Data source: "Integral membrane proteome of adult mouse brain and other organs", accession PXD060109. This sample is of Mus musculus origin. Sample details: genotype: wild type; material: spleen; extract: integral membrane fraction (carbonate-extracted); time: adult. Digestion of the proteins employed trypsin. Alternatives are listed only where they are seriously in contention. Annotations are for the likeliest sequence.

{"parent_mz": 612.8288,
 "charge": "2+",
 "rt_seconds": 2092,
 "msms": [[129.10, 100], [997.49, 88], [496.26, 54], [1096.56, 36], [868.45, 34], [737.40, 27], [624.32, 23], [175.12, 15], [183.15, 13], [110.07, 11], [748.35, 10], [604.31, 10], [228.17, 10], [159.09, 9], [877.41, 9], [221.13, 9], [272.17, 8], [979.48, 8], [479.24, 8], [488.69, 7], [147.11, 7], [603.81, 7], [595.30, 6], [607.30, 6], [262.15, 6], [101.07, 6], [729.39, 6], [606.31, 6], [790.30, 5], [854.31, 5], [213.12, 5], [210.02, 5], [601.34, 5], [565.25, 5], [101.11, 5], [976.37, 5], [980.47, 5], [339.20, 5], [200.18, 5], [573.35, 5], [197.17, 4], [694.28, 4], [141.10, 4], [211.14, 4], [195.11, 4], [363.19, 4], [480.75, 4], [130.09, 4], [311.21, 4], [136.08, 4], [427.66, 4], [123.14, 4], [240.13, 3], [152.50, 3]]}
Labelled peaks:
y(1) +R 175.12
y(2) +S 262.15
y(4) +PH 496.26
y(5) +Q 624.32
y(6) +L 737.40
y(7) +M 868.45
y(8) +E 997.49
y(9) +V 1096.56
b(2) +KV 228.17
b(5) +EML 601.34
b(6) +Q 729.39
y(4)-17 479.24
y(5)-18 606.31
y(5)-17 607.30
y(8)-18 979.48
y(8)-17 980.47
b(2)-17 211.14
b(3)-18 339.20
a(1) 101.11
a(2) 200.18
p-17^2+ 604.31
Q immonium 101.07
H immonium 110.07
Peptide: KVEMLQPHSR
Conf.: secure, 99%
Also possible: none close
Modified residues: none; Elemental formula: C52H89N17O15S; Monoisotopic mass: 1223.6445 Da; Error: -1.2 ppm; Bond coverage: 8 of 9; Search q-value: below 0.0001; Taxon: Mus musculus; Residues the ladder does not order: P7-H8